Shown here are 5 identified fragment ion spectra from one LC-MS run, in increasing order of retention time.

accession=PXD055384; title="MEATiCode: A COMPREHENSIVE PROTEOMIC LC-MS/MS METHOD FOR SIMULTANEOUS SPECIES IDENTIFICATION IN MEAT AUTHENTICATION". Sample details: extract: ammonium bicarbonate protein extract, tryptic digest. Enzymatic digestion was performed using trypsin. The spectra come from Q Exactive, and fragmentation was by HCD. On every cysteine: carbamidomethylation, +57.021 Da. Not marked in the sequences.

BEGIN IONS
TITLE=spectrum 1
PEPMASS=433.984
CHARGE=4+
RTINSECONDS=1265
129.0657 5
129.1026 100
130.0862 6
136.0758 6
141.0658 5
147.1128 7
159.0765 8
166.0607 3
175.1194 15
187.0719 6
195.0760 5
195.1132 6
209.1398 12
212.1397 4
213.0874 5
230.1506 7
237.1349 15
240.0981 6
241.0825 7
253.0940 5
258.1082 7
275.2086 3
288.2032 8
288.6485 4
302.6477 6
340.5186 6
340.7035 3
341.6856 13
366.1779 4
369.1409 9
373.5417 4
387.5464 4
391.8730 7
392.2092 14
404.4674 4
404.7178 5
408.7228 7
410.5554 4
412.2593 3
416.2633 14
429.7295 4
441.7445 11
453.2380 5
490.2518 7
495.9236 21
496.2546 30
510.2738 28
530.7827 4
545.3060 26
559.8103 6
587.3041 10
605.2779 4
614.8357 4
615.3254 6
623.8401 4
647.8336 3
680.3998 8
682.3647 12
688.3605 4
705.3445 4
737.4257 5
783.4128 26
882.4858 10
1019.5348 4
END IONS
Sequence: TKQEQVHVTHEQIR
Probability: 99%
Share of listed intensity explained: 39%; Backbone bonds with an ion: 13 of 13
Ion assignments: y(1)+ = 175.12 | y(2)+ = 288.20 | y(3)+ = 416.26 | y(4)+ = 545.31 | y(5)+ = 682.36 | y(5)++ = 341.69 | y(6)+ = 783.41 | y(6)++ = 392.21 | y(7)+ = 882.49 | y(7)++ = 441.74 | y(8)+ = 1019.53 | y(8)++ = 510.27 | y(8)+++ = 340.52 | y(9)++ = 559.81 | y(9)+++ = 373.54 | y(10)++ = 623.84 | y(11)++ = 688.36 | y(13)++++ = 408.72 | b(2)+ = 230.15 | y(10)-H2O++ = 614.84 | y(10)-NH3++ = 615.33 | b(2)-H2O+ = 212.14 | precursor-NH3++++ = 429.73

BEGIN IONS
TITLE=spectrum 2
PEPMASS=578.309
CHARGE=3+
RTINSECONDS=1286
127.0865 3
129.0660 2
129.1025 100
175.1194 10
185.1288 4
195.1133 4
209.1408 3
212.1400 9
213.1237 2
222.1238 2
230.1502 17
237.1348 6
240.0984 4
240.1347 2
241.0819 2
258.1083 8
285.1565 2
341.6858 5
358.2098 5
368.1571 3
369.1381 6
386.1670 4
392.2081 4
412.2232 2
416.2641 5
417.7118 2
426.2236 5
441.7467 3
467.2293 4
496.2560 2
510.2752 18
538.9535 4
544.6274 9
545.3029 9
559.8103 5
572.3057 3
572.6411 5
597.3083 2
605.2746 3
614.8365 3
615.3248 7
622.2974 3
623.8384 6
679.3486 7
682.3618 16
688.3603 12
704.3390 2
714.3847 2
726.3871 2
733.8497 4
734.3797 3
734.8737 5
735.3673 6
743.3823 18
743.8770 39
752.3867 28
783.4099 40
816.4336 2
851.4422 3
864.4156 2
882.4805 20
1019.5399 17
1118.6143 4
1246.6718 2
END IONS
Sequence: TKQEQVHVTHEQIR
Probability: 99%
Share of listed intensity explained: 69%; Backbone bonds with an ion: 12 of 13
Ion assignments: y(1)+ = 175.12 | y(3)+ = 416.26 | y(4)+ = 545.30 | y(5)+ = 682.36 | y(5)++ = 341.69 | y(6)+ = 783.41 | y(6)++ = 392.21 | y(7)+ = 882.48 | y(7)++ = 441.75 | y(8)+ = 1019.54 | y(8)++ = 510.28 | y(9)+ = 1118.61 | y(9)++ = 559.81 | y(10)+ = 1246.67 | y(10)++ = 623.84 | y(11)++ = 688.36 | y(12)++ = 752.39 | y(13)++ = 816.43 | y(13)+++ = 544.63 | b(2)+ = 230.15 | b(3)+ = 358.21 | b(6)+ = 714.38 | b(7)+ = 851.44 | b(7)++ = 426.22 | y(10)-H2O++ = 614.84 | y(10)-NH3++ = 615.32 | y(11)-H2O++ = 679.35 | y(12)-H2O++ = 743.38 | y(12)-NH3++ = 743.88 | b(2)-H2O+ = 212.14 | b(2)-NH3+ = 213.12 | b(5)-H2O+ = 597.31 | b(7)-NH3++ = 417.71 | precursor-H2O+++ = 572.31 | precursor-NH3+++ = 572.64 | int VH-CO = 209.14 | int VH = 237.13 | int QE-H2O = 240.10 | int QE = 258.11 | int THE = 368.16 | int QEQ = 386.17 | int VTHE = 467.23

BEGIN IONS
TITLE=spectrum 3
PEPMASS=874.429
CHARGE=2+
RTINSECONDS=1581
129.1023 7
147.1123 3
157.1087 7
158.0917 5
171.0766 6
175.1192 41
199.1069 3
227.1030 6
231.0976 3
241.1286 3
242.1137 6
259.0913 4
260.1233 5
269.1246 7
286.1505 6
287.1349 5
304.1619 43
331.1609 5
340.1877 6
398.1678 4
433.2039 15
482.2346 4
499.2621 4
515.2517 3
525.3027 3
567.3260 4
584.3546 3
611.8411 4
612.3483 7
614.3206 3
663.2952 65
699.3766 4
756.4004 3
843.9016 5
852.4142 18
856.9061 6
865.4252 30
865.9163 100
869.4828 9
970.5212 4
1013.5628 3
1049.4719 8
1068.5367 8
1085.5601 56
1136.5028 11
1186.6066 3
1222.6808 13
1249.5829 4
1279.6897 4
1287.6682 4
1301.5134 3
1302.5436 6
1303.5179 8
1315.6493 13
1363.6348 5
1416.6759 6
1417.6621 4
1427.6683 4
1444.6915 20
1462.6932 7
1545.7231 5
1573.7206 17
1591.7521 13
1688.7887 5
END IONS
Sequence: REVNISGITDTEEER
Probability: 99%
Share of listed intensity explained: 77%; Backbone bonds with an ion: 14 of 14
Ion assignments: y(1)+ = 175.12 | y(2)+ = 304.16 | y(3)+ = 433.20 | y(5)+ = 663.30 | y(9)+ = 1049.47 | y(10)+ = 1136.50 | y(11)+ = 1249.58 | y(12)+ = 1363.63 | y(13)+ = 1462.69 | y(14)+ = 1591.75 | b(2)+ = 286.15 | b(4)+ = 499.26 | b(5)+ = 612.35 | b(6)+ = 699.38 | b(7)+ = 756.40 | b(8)+ = 869.48 | b(9)+ = 970.52 | b(10)+ = 1085.56 | b(11)+ = 1186.61 | b(12)+ = 1315.65 | b(13)+ = 1444.69 | b(14)+ = 1573.72 | y(1)-H2O+ = 157.11 | y(1)-NH3+ = 158.09 | y(2)-NH3+ = 287.13 | b(2)-NH3+ = 269.12 | b(4)-NH3+ = 482.23 | b(10)-NH3+ = 1068.54 | b(13)-NH3+ = 1427.67 | a(5)+ = 584.35 | precursor-H2O++ = 865.43 | precursor-NH3++ = 865.92 | int TE = 231.10 | int EE = 259.09

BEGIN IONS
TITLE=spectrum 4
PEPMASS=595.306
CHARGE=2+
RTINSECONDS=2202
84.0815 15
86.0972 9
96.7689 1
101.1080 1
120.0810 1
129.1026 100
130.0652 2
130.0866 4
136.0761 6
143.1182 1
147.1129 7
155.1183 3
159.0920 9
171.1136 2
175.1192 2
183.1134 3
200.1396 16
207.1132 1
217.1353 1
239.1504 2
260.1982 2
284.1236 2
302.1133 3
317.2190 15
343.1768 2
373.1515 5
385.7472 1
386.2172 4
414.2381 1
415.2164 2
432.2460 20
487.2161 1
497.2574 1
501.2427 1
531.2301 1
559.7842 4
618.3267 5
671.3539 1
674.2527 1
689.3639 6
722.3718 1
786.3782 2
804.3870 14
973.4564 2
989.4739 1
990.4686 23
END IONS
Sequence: AKWDAWN[Deamidated]GLK
Probability: 99%
Share of listed intensity explained: 89%; Backbone bonds with an ion: 9 of 9
Ion assignments: y(1)+ = 147.11 | y(2)+ = 260.20 | y(3)+ = 317.22 | y(4)+ = 432.25 | y(5)+ = 618.33 | y(6)+ = 689.36 | y(7)+ = 804.39 | y(8)+ = 990.47 | y(9)++ = 559.78 | b(2)+ = 200.14 | b(3)+ = 386.22 | b(4)+ = 501.24 | y(1)-H2O+ = 129.10 | y(1)-NH3+ = 130.09 | y(4)-H2O+ = 414.24 | y(4)-NH3+ = 415.22 | y(7)-H2O+ = 786.38 | y(8)-NH3+ = 973.46 | b(2)-NH3+ = 183.11 | int GL-CO = 143.12 | int GL = 171.11 | int WD = 302.11 | int WDA = 373.15 | imm. K-NH3 = 84.08 | imm. L/I = 86.10 | imm. K = 101.11 | imm. W = 159.09

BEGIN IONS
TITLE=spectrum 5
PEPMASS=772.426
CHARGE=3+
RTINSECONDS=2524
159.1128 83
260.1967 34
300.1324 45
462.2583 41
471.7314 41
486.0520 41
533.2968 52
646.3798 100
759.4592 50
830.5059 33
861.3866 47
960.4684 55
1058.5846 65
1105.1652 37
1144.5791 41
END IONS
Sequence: SVTDDKNTVLALNNAILASDIK
Probability: 90%
Share of listed intensity explained: 90%; Backbone bonds with an ion: 10 of 21
Ion assignments: y(2)+ = 260.20 | y(4)+ = 462.26 | y(5)+ = 533.30 | y(6)+ = 646.38 | y(7)+ = 759.46 | y(8)+ = 830.51 | y(10)+ = 1058.58 | b(8)+ = 861.39 | b(9)+ = 960.47 | b(11)+ = 1144.58 | b(9)-H2O++ = 471.73 | a(2)+ = 159.11 | int NNA = 300.13